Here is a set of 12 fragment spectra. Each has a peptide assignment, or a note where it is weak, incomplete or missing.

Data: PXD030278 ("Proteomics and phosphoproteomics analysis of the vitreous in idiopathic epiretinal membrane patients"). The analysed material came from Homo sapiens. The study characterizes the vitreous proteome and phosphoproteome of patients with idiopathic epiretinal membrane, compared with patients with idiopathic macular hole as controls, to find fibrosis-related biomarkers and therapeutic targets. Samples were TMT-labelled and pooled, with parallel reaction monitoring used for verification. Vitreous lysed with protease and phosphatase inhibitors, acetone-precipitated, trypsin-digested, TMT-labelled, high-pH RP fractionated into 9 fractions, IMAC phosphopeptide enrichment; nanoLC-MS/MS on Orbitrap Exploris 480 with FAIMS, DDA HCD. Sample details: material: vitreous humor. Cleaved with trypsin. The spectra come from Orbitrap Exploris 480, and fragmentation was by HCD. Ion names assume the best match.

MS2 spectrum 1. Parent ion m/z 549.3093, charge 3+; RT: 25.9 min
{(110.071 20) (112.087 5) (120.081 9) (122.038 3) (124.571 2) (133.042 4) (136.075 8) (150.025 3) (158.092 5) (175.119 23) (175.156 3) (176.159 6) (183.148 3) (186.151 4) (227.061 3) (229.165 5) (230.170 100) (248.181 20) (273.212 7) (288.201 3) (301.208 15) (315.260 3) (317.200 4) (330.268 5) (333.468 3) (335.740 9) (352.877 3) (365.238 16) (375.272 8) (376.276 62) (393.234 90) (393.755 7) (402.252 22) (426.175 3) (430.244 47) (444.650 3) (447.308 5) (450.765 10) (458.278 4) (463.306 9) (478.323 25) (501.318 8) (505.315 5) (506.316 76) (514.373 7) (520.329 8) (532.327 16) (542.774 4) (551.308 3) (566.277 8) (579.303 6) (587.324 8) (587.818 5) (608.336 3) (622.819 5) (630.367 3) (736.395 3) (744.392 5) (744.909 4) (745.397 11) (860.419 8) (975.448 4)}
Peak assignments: no ion series assigned
Matches: no reliable match

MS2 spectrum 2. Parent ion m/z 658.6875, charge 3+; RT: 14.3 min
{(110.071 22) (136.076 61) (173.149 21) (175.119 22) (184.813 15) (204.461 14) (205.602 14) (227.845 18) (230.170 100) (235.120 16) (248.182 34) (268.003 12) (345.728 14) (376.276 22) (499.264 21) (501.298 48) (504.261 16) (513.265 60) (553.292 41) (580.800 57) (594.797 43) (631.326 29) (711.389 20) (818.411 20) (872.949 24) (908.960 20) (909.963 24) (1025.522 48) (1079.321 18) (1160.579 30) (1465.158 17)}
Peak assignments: no ion series assigned
Matches: no confident match

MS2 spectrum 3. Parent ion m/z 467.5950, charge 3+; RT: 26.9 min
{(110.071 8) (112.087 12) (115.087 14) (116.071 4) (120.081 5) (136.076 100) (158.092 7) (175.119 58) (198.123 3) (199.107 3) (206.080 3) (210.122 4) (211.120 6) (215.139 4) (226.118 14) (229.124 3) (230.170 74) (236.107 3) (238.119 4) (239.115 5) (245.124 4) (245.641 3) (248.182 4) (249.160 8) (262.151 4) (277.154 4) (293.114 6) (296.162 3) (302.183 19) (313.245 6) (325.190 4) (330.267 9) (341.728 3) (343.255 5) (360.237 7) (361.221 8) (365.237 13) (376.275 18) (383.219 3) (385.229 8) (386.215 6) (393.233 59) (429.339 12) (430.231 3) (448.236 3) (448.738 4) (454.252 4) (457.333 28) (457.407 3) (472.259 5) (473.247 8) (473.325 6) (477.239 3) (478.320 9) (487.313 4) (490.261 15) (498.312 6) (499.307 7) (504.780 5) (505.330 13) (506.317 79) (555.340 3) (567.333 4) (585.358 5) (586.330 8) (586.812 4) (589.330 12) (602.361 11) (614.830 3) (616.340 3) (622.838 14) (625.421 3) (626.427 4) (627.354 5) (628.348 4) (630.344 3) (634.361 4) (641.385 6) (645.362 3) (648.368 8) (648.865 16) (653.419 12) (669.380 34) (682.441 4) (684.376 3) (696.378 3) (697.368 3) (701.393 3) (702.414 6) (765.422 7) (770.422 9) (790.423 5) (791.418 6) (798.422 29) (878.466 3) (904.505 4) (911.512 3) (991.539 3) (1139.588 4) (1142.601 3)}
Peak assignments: no ion series assigned
Matches: unknown

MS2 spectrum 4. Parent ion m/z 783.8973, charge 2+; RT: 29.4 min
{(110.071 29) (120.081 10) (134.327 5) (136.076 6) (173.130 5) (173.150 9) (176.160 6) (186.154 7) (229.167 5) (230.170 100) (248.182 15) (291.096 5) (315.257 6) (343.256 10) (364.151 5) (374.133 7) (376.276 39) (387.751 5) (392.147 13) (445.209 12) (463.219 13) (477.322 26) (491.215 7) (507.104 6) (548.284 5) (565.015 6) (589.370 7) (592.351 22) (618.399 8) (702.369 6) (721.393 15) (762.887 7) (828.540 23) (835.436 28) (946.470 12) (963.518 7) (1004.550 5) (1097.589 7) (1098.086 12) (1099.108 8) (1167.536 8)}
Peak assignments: no ion series assigned
Matches: none found

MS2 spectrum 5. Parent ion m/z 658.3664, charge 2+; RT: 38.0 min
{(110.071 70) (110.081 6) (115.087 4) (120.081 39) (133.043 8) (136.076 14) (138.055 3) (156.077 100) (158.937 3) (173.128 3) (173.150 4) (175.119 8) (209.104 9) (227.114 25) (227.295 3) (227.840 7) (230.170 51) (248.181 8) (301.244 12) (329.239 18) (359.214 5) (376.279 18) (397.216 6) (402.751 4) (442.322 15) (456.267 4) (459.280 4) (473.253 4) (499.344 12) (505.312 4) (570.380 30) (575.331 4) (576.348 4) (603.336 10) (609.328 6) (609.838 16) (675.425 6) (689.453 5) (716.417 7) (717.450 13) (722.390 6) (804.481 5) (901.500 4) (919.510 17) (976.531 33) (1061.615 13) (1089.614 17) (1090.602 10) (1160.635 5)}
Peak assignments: no ion series assigned
Matches: no reliable match

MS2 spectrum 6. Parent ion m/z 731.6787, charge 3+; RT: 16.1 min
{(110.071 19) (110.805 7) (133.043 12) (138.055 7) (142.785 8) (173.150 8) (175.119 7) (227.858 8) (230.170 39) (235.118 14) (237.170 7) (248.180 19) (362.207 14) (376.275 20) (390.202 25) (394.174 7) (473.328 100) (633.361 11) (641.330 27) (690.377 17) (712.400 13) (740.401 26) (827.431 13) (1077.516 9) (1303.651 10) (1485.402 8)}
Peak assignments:
* 376.275 = y1 +K(+229.16)
* 473.328 = y2 +P
* 237.170 = y2 2+
* 633.361 = y3 +C(+57.02)
* 690.377 = y4 +G
* 390.202 = b1 +(+229.16)-C(+57.02)
* 641.330 = b4 +PPG
* 740.401 = b5 +V
* 827.431 = b6 +S
* 362.207 = a1
* 712.400 = a5
* 133.043 = imm. C(cam)
* 230.170 = intact tag
Matches: {"(+229.16)-C(+57.02)PPGVSGTNC(+57.02)EDGC(+57.02)PK(+229.16)": "95%"}

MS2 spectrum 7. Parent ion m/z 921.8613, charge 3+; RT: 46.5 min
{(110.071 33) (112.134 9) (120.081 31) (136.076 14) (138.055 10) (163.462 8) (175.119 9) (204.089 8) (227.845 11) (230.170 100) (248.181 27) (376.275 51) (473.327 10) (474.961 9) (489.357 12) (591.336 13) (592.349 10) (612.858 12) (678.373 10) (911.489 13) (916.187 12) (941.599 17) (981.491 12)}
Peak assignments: no ion series assigned
Matches: no reliable match

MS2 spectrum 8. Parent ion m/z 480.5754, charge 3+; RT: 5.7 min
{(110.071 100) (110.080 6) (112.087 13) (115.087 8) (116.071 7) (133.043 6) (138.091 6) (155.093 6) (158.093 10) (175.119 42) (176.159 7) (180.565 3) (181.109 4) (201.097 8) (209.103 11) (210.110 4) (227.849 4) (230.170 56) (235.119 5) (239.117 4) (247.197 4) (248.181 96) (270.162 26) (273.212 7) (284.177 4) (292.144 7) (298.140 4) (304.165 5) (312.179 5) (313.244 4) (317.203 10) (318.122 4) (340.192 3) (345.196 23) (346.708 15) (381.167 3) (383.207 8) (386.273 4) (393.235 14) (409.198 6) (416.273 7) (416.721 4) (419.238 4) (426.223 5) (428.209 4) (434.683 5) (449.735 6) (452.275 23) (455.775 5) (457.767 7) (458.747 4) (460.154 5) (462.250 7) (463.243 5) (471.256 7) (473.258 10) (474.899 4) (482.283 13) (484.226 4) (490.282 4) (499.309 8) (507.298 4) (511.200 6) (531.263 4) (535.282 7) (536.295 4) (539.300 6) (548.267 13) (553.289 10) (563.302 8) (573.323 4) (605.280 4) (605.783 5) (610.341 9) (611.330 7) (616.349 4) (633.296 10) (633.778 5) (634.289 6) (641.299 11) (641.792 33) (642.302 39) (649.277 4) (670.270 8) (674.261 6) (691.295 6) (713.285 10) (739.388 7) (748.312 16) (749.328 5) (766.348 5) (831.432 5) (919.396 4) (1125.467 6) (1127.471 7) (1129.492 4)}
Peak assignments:
* 175.119 = y1 +R
* 346.708 = y3 2+ +K(+229.16)C(+57.02)
* 548.267 = y6 2+ +QC(+57.02)D
* 345.196 = b1 +(+229.16)-D
* 473.258 = b2 +Q
* 633.296 = b3 +C(+57.02)
* 748.312 = b4 +D
* 553.289 = b5 2+ +K(+229.16)
* 158.093 = y1-NH3
* 318.122 = y2-NH3
* 317.203 = a1
* 474.899 = precursor-NH3 3+
* 112.087 = imm. R-NH3
* 133.043 = imm. C(cam)
* 230.170 = intact tag
Matches: {"(+229.16)-DQC(+57.02)DK(+229.16)C(+57.02)R": "75%"}

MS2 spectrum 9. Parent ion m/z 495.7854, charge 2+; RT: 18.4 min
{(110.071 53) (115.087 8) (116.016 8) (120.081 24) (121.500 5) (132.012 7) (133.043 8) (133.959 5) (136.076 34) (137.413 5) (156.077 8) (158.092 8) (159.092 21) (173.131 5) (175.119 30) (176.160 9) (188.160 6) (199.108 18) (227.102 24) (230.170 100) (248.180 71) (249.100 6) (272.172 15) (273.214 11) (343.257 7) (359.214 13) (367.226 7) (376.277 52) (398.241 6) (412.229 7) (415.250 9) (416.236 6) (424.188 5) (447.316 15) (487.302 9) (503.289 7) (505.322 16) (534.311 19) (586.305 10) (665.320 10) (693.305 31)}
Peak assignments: no ion series assigned
Matches: no confident match

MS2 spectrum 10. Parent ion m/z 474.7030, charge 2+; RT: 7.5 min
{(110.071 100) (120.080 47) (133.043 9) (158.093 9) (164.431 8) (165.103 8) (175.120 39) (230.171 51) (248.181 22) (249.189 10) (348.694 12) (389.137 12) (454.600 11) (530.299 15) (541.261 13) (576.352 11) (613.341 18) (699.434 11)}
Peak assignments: no ion series assigned
Matches: unidentified

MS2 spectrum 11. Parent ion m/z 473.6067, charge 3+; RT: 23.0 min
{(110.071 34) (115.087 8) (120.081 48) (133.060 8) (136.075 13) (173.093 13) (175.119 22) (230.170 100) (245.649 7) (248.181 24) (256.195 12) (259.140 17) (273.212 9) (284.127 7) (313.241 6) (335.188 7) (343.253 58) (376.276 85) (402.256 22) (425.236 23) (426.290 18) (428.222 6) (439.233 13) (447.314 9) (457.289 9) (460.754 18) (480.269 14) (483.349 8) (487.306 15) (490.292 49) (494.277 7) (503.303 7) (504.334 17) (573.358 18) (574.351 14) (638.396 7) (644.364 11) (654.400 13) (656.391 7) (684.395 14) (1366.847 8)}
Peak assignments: no ion series assigned
Matches: unidentified

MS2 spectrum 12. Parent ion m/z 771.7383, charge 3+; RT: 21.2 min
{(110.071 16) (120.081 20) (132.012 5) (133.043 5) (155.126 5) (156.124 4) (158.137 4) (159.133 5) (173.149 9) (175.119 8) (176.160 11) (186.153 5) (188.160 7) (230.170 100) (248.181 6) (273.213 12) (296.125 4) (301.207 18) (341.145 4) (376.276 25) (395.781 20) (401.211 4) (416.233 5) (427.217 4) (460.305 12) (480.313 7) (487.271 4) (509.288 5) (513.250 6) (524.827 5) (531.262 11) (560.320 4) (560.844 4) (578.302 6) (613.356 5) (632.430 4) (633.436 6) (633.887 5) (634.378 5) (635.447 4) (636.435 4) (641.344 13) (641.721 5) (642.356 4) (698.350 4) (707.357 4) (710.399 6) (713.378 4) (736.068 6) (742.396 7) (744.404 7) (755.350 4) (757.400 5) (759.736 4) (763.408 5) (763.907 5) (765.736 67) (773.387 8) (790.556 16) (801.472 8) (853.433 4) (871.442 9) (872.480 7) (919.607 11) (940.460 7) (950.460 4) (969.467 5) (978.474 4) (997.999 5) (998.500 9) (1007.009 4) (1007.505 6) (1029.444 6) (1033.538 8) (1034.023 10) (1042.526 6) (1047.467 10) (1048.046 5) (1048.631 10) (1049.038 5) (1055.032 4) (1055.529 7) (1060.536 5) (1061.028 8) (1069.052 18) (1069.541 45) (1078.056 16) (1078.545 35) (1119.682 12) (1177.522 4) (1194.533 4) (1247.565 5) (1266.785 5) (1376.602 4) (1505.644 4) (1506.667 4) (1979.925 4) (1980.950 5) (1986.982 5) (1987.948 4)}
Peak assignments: no ion series assigned
Matches: not identified